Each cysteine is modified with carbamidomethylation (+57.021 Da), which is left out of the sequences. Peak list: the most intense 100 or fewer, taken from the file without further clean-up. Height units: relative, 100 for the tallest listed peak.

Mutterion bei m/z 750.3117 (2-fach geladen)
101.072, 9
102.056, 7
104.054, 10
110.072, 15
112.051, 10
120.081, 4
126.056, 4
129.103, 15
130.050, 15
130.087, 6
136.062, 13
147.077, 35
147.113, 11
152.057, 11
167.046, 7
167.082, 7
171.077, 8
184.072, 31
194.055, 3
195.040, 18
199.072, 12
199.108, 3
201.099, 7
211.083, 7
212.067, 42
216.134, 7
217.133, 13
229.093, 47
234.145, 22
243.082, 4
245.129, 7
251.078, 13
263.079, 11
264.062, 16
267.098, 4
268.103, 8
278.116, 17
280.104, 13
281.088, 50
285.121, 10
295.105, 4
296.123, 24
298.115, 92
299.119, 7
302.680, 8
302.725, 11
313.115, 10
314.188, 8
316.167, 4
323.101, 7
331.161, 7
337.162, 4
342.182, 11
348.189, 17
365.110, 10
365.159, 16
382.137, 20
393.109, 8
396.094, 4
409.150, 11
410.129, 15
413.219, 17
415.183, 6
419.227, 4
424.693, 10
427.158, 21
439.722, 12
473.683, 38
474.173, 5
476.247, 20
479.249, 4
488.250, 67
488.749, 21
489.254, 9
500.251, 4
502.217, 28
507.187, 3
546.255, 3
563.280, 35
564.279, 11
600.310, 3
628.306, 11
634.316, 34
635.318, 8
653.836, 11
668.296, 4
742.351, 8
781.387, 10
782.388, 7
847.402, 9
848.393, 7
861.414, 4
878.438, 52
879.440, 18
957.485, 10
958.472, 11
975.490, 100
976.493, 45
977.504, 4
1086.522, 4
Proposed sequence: NNS[+79.9663]EPPFASGANSK
Estimated probability: 99%
Chemical formula: C59H91N18O26P
Precursor mass error: -0.1 ppm
Matched intensity: 57%
Source protein: MFS phosphate transporter (NCU07375, Q7S2I7)
Taxon: Neurospora crassa
Residues whose order the peaks leave open: none
Marked peaks: 102.056: imm E, 120.081: imm F, 129.103: y1-H2O, 130.087: y1-NH3, 147.113: y1, 201.099: a2, 211.083: b2-H2O, 212.067: b2-NH3, 216.134: y2-H2O, 217.133: PF-CO internal, 229.093: b2, 234.145: y2, 245.129: PF internal, 298.115: b3-H3PO4, 299.119: b3-H3PO4 13C, 316.167: PFA internal, 331.161: y3-NH3, 342.182: PPF internal, 348.189: y3, 396.094: b3, 413.219: PPFA internal, 419.227: y4, 427.158: b4-H3PO4, 439.722: y9++, 476.247: y5, 479.249: y10-H2O++, 488.250: y10++, 488.749: y10++ 13C, 489.254: y10++ 13C2, 500.251: PPFAS internal, 546.255: y6-NH3, 563.280: y6, 564.279: y6 13C, 634.316: y7, 635.318: y7 13C, 781.387: y8, 782.388: y8 13C, 861.414: y9-NH3, 878.438: y9, 879.440: y9 13C, 957.485: y10-H2O, 958.472: y10-NH3, 975.490: y10, 976.493: y10 13C, 977.504: y10 13C2, 1086.522: y11-H2O

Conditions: Source species: Neurospora crassa. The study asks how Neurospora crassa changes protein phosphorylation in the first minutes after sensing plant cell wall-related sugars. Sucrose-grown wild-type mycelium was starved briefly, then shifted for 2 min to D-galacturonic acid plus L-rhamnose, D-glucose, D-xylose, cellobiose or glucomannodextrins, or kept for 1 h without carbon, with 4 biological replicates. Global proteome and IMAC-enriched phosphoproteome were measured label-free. Conditions of this sample: strain: FGSC 2489; genotype: wild type; medium: Vogel's salts, pre-grown on 2% sucrose; treatment: D-glucose; dose: 2 mM; time: 2 minute; extract: IMAC phosphopeptide enrichment. For digestion, trypsin was used. Run on Q Exactive.